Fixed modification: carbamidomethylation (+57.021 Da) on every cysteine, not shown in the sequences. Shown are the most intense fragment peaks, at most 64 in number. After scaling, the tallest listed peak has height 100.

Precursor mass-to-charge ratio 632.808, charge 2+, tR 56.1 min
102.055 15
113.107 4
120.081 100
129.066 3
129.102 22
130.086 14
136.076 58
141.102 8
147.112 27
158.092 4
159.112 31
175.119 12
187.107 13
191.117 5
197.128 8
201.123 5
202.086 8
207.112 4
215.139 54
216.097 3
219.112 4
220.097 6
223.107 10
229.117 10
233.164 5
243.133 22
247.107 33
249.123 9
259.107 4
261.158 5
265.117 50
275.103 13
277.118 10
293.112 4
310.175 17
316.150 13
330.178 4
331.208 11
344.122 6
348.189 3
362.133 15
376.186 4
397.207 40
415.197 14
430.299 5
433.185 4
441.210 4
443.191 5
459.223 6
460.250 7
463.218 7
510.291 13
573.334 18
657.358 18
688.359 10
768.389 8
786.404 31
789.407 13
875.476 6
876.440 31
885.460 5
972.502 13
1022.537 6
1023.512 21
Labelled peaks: 102.055 -> a1, 120.081 -> imm. F, 129.102 -> y1-H2O, 130.086 -> y1-NH3, 136.076 -> imm. Y, 147.112 -> y1, 159.112 -> internal SV-CO, 187.107 -> internal SV, 201.123 -> internal IS, 229.117 -> internal VE, 233.164 -> internal FI-CO, 249.123 -> internal EF-CO, 259.107 -> internal EF-H2O, 261.158 -> internal FI, 265.117 -> a2, 275.103 -> b2-H2O, 277.118 -> internal EF, 293.112 -> b2, 310.175 -> y2, 316.150 -> internal SVE, 330.178 -> internal FIS-H2O, 348.189 -> internal FIS, 362.133 -> b3-H2O, 376.186 -> internal VEF, 397.207 -> y3, 463.218 -> internal SVEF, 510.291 -> y4, 657.358 -> y5, 768.389 -> y6-H2O, 786.404 -> y6, 972.502 -> y8
Ranking:
  EYSVEFISYK (prob. 99%)
Mods: none
Formula: C60H85N11O19
Calculated mass: 1263.6023 Da
Matched intensity: 62%
Measured neutral mass: 1263.601 Da
Residues the ladder does not order: E1-Y2, S3-V4

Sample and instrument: Sample conditions: material: cell pellet. The digesting enzyme was trypsin. Which instrument? Q Exactive.